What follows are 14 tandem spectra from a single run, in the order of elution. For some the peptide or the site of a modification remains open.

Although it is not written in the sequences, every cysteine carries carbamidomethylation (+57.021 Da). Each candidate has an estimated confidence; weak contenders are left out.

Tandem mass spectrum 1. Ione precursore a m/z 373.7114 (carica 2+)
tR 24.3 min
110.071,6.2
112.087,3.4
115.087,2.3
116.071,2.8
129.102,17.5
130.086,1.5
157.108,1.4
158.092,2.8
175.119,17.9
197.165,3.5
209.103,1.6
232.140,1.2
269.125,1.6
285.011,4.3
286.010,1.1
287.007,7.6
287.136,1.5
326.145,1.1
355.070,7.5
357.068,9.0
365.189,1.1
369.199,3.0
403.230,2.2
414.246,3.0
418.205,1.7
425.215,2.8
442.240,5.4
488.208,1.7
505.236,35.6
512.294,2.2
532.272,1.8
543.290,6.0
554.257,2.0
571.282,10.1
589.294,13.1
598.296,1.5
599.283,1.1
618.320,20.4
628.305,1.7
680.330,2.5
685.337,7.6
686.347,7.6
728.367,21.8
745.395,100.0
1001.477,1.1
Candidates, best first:
1) KISGGER (0.45)
2) KLSGGER (0.45)
These differ only by I and L, which have the same mass.
Ion assignments (top candidate):
112.087  Imm-R-NH3
157.108  y1-H2O
158.092  y1-NH3
175.119  y1
287.136  y2-NH3
418.205  y4
488.208  y5-NH3
505.236  y5
618.320  y6

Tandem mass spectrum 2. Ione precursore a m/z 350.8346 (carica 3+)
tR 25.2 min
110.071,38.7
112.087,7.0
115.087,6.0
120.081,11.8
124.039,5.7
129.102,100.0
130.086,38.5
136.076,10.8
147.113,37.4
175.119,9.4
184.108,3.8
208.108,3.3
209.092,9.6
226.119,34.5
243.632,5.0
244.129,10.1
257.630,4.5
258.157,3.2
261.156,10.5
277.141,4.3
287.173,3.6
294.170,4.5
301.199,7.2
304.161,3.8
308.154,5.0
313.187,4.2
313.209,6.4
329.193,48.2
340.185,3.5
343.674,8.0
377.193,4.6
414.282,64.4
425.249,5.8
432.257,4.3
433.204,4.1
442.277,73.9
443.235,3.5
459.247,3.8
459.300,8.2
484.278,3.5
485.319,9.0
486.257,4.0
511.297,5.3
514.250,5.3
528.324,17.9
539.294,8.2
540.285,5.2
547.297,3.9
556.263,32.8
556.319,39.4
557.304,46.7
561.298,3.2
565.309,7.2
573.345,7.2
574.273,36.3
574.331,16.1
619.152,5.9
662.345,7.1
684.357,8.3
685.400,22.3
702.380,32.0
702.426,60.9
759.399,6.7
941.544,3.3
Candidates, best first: unidentified

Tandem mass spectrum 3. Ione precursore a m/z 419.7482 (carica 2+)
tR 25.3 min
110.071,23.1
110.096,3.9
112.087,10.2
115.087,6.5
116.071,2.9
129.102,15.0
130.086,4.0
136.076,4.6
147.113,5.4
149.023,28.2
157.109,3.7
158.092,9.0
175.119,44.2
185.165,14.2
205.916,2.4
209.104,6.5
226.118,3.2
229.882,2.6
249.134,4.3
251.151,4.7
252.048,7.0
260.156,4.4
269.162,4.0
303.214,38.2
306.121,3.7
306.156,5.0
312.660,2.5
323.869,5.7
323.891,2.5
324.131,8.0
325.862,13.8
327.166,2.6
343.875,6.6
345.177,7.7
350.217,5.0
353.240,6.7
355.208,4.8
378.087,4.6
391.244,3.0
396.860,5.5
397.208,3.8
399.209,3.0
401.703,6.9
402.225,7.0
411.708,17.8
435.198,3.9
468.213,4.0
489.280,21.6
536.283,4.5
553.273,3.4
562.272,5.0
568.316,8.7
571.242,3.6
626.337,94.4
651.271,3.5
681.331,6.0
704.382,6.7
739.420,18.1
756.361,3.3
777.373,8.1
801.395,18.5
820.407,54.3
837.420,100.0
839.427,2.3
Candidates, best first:
1) VLHADKR (0.75)
2) anything else (0.25)
Ion assignments:
110.071  Imm-H
112.087  Imm-R-NH3
157.109  y1-H2O
158.092  y1-NH3
175.119  y1
185.165  a2
303.214  y2
324.131  HAD internal
350.217  b3
489.280  y4
536.283  b5
626.337  y5
739.420  y6

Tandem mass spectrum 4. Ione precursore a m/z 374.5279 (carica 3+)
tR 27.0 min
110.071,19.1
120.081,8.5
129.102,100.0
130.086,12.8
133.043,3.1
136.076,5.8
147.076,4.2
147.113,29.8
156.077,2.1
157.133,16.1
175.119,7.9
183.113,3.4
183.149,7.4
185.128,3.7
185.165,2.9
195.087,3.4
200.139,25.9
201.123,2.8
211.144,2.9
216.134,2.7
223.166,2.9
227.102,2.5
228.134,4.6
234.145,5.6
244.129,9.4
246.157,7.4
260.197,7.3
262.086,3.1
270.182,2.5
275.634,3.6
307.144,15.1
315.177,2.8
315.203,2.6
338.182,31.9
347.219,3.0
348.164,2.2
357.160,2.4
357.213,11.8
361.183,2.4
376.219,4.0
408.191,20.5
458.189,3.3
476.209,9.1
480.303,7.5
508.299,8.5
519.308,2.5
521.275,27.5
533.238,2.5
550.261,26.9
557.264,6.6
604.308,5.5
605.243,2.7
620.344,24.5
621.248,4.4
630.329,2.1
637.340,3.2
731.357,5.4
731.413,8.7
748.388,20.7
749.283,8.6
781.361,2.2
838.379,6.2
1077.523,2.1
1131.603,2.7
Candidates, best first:
1) ALVGSHHGESK (0.95)
Ion assignments:
110.071  Imm-H
129.102  y1-H2O
130.086  y1-NH3
147.113  y1
157.133  a2
185.128  b2
216.134  y2-H2O
234.145  y2
557.264  y5
781.361  y7
838.379  y8

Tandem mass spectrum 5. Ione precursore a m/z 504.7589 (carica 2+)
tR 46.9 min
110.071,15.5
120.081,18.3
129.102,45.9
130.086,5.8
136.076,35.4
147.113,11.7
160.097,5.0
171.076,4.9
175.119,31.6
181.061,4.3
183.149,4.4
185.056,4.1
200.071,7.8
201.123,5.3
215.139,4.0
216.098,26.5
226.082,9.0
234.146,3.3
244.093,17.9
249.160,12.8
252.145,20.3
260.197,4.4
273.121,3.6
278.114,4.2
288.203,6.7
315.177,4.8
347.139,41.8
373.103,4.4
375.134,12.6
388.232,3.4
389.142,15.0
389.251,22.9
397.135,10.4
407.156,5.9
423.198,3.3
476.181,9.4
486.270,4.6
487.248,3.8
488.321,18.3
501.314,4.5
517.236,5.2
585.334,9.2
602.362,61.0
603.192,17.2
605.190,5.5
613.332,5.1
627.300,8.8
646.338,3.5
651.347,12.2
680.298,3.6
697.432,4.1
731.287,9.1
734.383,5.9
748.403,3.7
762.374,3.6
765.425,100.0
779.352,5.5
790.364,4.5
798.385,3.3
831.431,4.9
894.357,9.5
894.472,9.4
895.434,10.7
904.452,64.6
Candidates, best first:
1) NEYNVTIR (0.99)
Ion assignments:
136.076  Imm-Y
175.119  y1
201.123  VT internal
215.139  TI internal
216.098  a2
226.082  b2-H2O
244.093  b2
278.114  YN internal
288.203  y2
389.142  b3-H2O
389.251  y3
407.156  b3
488.321  y4
585.334  y5-NH3
602.362  y5
748.403  y6-NH3
765.425  y6
894.472  y7

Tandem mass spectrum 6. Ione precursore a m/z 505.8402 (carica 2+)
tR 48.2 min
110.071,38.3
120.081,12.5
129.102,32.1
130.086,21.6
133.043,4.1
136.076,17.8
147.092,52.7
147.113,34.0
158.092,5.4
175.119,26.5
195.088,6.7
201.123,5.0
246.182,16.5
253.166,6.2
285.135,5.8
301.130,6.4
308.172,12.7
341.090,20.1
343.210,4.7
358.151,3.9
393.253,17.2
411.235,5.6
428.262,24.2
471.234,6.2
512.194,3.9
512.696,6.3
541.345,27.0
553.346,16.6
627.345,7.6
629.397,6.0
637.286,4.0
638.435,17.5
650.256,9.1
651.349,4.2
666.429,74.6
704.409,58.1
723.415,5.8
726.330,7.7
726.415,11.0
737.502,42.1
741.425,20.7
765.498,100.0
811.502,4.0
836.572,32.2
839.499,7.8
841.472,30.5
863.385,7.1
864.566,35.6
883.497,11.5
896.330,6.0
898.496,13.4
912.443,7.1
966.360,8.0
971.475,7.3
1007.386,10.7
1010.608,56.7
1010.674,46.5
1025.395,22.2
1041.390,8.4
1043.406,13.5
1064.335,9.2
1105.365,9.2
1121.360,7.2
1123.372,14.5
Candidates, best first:
1) VSRPLIVVK (0.80)
2) anything else (0.20)
Ion assignments:
129.102  y1-H2O
130.086  y1-NH3
147.113  y1
246.182  y2
343.210  b3
553.346  b5
638.435  a6
666.429  b6
737.502  a7
765.498  b7
836.572  a8
864.566  b8
1010.674  p
Apparently also in the isolation window: LGHYLPGVR/2 at m/z 506.29, with y1 175.119, b3 308.172, y4 428.262, b4 471.234, y5 541.345, y6 704.409, y7 841.472

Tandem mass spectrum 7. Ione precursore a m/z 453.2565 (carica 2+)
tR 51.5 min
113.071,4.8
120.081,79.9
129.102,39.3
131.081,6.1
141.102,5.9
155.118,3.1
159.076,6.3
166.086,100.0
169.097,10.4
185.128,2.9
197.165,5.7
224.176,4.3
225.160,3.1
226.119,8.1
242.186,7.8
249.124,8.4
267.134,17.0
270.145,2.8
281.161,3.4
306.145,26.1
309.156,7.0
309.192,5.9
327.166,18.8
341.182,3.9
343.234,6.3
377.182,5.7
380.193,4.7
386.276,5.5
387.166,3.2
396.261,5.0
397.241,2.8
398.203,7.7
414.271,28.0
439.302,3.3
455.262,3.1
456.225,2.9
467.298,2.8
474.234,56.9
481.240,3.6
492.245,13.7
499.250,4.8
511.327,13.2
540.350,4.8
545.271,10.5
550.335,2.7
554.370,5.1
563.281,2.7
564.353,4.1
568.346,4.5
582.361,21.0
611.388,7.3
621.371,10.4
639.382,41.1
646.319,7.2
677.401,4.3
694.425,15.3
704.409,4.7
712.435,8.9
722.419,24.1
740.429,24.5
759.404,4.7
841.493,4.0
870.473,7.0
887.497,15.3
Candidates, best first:
1) TGAPATFIK (0.30)
2) anything else (0.70)
Ion assignments:
120.081  Imm-F
129.102  y1-H2O
131.081  a2
159.076  b2
242.186  y2-H2O
309.156  b4-H2O
327.166  b4
380.193  b5-H2O
398.203  b5
481.240  b6-H2O
499.250  b6
646.319  b7
759.404  b8

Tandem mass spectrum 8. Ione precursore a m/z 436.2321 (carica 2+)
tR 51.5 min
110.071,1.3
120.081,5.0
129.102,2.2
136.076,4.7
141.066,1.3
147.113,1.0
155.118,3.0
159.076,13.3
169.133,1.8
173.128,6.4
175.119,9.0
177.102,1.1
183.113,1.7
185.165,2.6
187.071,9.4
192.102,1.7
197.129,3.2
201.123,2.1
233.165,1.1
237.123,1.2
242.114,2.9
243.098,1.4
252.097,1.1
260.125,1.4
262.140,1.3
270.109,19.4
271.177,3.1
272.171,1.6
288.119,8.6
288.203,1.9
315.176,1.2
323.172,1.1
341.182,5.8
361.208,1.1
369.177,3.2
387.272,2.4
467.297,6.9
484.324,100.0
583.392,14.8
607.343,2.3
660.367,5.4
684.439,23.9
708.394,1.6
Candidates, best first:
1) YTFVVDK (0.80)
2) anything else (0.20)
Ion assignments:
120.081  Imm-F
129.102  y1-H2O
136.076  Imm-Y
147.113  y1
237.123  a2
262.140  y2
361.208  y3
607.343  y5
708.394  y6

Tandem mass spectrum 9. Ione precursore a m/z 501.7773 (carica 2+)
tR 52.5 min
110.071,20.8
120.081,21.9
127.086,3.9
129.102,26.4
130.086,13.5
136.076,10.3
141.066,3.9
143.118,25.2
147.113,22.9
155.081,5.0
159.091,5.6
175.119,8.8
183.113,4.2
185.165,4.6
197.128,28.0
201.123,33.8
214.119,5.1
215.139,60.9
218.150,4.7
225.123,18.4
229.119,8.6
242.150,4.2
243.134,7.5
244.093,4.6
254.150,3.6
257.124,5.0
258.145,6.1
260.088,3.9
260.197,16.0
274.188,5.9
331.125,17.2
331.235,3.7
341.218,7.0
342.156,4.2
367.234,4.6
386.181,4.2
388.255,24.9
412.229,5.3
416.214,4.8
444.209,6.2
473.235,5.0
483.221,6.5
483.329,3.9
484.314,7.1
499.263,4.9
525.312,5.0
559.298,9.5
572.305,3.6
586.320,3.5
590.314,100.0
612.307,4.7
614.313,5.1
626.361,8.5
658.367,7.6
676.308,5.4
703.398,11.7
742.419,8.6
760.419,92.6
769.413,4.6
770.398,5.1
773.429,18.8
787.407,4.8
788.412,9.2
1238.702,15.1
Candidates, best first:
1) ELGLSDGAIK (0.98)
Ion assignments:
129.102  y1-H2O
130.086  y1-NH3
147.113  y1
183.113  LS-H2O internal
201.123  LS internal
215.139  a2
225.123  b2-H2O
242.150  GAI internal
243.134  b2
244.093  DGA internal
258.145  GLS internal
260.088  SDG internal
260.197  y2
331.125  SDGA internal
331.235  y3
388.255  y4
572.305  y6-H2O
590.314  y6
703.398  y7
760.419  y8

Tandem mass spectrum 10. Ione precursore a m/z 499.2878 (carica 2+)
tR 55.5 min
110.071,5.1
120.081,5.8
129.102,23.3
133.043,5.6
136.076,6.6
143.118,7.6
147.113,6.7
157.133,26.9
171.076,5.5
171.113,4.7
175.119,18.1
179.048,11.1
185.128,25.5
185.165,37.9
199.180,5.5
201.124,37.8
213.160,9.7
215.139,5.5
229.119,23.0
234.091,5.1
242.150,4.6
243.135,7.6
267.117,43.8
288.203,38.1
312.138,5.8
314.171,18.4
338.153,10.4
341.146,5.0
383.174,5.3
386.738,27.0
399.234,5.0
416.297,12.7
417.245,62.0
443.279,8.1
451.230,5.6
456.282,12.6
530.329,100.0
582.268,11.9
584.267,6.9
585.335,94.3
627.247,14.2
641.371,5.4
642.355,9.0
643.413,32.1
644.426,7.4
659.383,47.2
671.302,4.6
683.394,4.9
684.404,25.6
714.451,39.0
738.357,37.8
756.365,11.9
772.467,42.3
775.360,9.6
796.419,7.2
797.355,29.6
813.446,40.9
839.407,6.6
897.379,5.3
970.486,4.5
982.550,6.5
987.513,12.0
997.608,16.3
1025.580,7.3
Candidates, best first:
1) ALEVPEAIR (0.75)
2) anything else (0.25)
Ion assignments:
157.133  a2
175.119  y1
185.128  b2
288.203  y2
314.171  b3
585.335  y5
684.404  y6
796.419  y7-NH3
813.446  y7

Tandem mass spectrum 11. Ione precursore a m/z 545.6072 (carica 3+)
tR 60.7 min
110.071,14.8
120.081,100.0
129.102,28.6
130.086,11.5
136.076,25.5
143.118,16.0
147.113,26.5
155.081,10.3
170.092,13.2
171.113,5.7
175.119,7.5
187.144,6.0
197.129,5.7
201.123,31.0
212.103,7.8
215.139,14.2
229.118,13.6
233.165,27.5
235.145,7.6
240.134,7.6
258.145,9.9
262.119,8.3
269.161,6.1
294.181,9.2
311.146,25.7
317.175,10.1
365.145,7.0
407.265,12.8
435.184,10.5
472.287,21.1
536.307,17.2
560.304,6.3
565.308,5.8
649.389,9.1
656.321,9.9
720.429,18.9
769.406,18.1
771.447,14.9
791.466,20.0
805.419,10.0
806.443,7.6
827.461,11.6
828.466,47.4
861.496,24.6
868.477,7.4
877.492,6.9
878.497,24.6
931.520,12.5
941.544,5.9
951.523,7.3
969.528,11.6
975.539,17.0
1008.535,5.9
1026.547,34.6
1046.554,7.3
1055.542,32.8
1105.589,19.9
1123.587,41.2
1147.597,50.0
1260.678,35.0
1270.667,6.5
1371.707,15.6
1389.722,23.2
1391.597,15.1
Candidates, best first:
1) NMEITDALRDVTEK (0.90)
Ion assignments:
129.102  y1-H2O
130.086  y1-NH3
147.113  y1
258.145  y2-H2O
931.520  y8
1046.554  y9
1147.597  y10
1260.678  y11
1371.707  y12-H2O
1389.722  y12

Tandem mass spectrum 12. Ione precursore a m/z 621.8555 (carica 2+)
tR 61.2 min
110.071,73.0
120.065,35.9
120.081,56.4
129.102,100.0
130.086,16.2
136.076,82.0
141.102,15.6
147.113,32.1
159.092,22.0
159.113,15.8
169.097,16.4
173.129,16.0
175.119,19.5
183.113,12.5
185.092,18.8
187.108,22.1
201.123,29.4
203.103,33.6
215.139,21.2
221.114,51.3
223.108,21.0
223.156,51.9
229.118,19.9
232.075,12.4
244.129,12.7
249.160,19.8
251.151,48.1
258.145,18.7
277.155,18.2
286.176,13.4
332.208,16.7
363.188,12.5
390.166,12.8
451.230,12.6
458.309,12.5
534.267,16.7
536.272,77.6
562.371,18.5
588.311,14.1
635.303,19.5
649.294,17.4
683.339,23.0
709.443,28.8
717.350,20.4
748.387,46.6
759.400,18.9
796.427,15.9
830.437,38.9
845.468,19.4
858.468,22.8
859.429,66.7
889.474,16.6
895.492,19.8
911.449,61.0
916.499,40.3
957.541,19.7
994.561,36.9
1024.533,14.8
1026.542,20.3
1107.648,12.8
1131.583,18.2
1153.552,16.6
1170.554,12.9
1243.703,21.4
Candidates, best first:
1) SVVVVDADIGLR (0.90)
Ion assignments:
159.113  a2
169.097  b2-H2O
175.119  y1
187.108  b2
286.176  b3
458.309  y4
759.400  y7
858.468  y8
957.541  y9

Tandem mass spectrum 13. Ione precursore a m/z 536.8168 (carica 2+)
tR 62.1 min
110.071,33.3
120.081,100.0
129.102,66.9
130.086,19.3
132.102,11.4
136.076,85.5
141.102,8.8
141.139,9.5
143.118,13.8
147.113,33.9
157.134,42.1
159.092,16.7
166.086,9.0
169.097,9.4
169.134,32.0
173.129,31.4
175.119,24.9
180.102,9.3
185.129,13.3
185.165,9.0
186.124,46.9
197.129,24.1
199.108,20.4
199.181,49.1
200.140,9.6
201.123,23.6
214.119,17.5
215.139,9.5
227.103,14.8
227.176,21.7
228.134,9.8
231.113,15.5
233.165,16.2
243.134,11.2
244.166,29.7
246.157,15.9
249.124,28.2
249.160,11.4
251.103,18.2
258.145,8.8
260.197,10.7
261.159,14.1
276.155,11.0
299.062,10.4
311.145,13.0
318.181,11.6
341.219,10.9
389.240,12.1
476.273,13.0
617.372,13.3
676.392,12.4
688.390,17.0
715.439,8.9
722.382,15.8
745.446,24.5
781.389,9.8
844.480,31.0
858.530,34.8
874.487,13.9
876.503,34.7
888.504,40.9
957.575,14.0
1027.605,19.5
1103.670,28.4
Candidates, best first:
1) AISLGEIIEK (0.85)
2) anything else (0.15)
Ion assignments:
129.102  y1-H2O
130.086  y1-NH3
147.113  y1
157.134  a2
185.129  b2
244.166  a3
258.145  y2-H2O
276.155  y2
389.240  y3
688.390  y6
888.504  y8

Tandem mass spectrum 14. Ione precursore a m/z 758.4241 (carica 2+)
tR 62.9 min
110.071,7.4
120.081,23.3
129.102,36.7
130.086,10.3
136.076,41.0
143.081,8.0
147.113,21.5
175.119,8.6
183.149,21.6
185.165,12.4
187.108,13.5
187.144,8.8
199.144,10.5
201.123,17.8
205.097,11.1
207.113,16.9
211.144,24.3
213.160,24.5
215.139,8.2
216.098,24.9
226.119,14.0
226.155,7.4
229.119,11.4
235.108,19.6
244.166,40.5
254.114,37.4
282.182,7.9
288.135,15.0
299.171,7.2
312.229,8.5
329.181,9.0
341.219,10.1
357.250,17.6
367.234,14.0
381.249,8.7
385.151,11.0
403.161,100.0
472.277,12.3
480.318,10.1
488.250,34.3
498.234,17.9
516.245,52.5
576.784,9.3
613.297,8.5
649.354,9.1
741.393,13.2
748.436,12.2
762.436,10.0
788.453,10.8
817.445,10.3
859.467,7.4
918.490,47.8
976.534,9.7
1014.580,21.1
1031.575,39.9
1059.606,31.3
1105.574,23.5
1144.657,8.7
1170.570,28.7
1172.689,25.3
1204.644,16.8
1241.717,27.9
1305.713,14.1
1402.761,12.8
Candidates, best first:
1) LPYQGESPITVALK (0.55)
2) anything else (0.45)
Ion assignments:
129.102  y1-H2O
130.086  y1-NH3
136.076  Imm-Y
147.113  y1
183.149  a2
211.144  b2
1014.580  y10
1305.713  y12
1402.761  y13

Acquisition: Digestion enzyme: trypsin. For these measurements the instrument was Orbitrap Exploris 480.